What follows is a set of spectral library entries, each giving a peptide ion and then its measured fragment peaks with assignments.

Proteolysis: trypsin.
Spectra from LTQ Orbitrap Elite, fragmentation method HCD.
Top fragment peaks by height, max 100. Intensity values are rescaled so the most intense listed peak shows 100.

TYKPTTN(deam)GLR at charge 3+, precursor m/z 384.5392
120.081 80
129.102 71
130.085 5
136.075 41 imm(Y)
143.080 12
143.118 3
147.112 9
149.045 20
156.076 3
157.133 3
158.092 3 y1-NH3
159.112 9
161.092 13
167.054 9
171.076 5
175.118 15 y1
185.128 5
189.086 8
193.096 3
199.108 5
204.134 6
207.112 12
219.113 4
219.149 31
221.083 46
225.042 100
226.117 5
226.154 5
227.022 13
227.101 4
235.107 7
237.122 35 a2
238.122 3
239.094 51
240.134 6
247.144 7
258.108 7
265.120 4 b2
281.051 7
287.167 3
288.202 6 y2
292.165 6
295.102 32
299.060 19
300.157 5 int(PTT)
305.181 12
309.193 4 int(KPT-H2O)
313.114 6
320.848 3
327.203 3 int(KPT)
345.224 43 y3
357.178 5
358.720 9
380.203 14 y7++
392.224 4
402.235 34
409.243 10
414.241 5
420.210 8
435.249 5 y8-H2O++
443.227 7 y4-NH3
444.250 11 y8++
445.244 3
452.759 12
460.251 34 y4
530.326 18
533.292 13
543.288 4 y5-H2O
561.297 19 y5
604.333 15
629.405 8
643.990 5
662.350 9 y6
663.367 4
716.430 25
723.379 5
741.387 5 y7-H2O
759.399 48 y7
783.445 5
817.479 5
904.520 6
1027.969 4
Confidence: very high, 99%